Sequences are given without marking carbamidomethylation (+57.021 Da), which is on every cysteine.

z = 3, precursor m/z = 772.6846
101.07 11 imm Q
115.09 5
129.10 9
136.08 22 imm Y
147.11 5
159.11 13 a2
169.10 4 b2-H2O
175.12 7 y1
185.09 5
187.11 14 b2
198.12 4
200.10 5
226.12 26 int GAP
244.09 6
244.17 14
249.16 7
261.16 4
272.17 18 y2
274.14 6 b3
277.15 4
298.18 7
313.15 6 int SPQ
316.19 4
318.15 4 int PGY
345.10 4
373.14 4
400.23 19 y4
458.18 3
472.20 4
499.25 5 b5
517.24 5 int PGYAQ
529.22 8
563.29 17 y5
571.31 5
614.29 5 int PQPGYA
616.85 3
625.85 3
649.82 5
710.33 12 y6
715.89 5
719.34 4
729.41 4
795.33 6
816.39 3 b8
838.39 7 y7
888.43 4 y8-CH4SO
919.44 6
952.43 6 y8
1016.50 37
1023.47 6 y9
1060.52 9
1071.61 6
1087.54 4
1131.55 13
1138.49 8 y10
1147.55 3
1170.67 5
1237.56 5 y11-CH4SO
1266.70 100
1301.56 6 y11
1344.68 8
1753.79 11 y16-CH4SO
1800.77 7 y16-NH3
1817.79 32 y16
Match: SVSPQPGYAQYDANQM(+15.99)YGAPR (0.99)
Modifications: oxidation on M16 | Calculated monoisotopic mass: 2315.0277 Da | Intensity explained: 47% | Bond coverage: 14 of 20 | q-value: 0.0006

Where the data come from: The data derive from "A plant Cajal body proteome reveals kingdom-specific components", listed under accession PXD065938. Sample origin: Nicotiana benthamiana. The sample was digested using trypsin. Note that fragments of known charge are reported as if singly charged.